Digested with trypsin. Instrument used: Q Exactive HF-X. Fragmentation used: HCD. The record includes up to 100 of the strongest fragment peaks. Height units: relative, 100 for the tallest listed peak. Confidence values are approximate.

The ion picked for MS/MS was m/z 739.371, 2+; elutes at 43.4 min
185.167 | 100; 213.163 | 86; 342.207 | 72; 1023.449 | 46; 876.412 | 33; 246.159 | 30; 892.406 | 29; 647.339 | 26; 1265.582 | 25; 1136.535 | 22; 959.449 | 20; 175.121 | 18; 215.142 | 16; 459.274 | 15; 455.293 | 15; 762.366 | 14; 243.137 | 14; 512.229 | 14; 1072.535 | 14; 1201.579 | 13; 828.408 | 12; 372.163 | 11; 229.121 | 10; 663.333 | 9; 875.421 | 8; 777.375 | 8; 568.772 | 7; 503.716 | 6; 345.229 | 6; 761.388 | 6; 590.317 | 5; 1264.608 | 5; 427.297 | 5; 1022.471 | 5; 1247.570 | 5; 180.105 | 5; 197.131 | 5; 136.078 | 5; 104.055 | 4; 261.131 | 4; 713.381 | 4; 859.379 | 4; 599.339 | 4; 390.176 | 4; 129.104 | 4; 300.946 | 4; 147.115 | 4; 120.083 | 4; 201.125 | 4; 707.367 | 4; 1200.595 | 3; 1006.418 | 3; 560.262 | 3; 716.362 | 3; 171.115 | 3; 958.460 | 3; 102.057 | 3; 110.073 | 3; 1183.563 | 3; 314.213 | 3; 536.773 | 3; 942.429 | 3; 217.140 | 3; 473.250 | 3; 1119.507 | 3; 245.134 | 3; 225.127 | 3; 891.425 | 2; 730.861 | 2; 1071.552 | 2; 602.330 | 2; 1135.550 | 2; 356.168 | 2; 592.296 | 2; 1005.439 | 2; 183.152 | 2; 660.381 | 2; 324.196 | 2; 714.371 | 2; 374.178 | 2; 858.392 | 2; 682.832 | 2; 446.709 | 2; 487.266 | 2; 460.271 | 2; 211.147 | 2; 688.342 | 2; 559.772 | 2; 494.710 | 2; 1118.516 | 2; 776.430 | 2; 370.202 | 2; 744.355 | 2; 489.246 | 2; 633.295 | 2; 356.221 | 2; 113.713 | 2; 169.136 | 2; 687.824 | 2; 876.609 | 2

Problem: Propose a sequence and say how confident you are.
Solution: LVELM(ox)NN(deam)GMNVAR, probability 90% / LVELM(ox)N(deam)NGMNVAR, probability 10%

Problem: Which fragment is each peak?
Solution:
| m/z | ion |
|---|---|
| 175.121 | y1 |
| 246.159 | y2 |
| 345.229 | y3 |
| 459.274 | y4 |
| 590.317 | y5 |
| 647.339 | y6 |
| 762.366 | y7 |
| 876.412 | y8 |
| 1023.449 | y9 |
| 512.229 | y9(2+) |
| 1136.535 | y10 |
| 568.772 | y10(2+) |
| 1265.582 | y11 |
| 633.295 | y11(2+) |
| 682.832 | y12(2+) |
| 213.163 | b2 |
| 342.207 | b3 |
| 455.293 | b4 |
| 602.330 | b5 |
| 859.379 | y8-NH3 |
| 959.449 | y9-CH4SO |
| 1006.418 | y9-NH3 |
| 503.716 | y9-NH3(2+) |
| 1072.535 | y10-CH4SO |
| 1119.507 | y10-NH3 |
| 536.773 | y10-CH4SO(2+) |
| 560.262 | y10-NH3(2+) |
| 1201.579 | y11-CH4SO |
| 1247.570 | y11-H2O |
| 324.196 | b3-H2O |
| 185.167 | a2 |
| 314.213 | a3 |
| 427.297 | a4 |
| 707.367 | precursor-CH4SO(2+) |
| 730.861 | precursor-NH3(2+) |
| 171.115 | internal VA |
| 201.125 | internal VE-CO |
| 215.142 | internal EL-CO |
| 225.127 | internal EL-H2O |
| 229.121 | internal VE |
| 243.137 | internal EL |
| 261.131 | internal LM(ox) |
| 372.163 | internal ELM(ox)-H2O |
| 390.176 | internal ELM(ox) |
| 489.246 | internal VELM(ox) |
| 102.057 | immonium E |
| 104.055 | immonium M |

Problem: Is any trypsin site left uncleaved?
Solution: The peptide contains none.

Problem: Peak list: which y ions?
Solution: y1, y2, y3, y4, y5, y6, y7, y8, y9, y10, y11 and y12.

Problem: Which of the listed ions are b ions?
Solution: b2, b3, b4 and b5.

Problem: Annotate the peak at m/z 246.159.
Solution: m/z 246.159 is identified as y2, representing the last 2 residues (AR), charge 1+.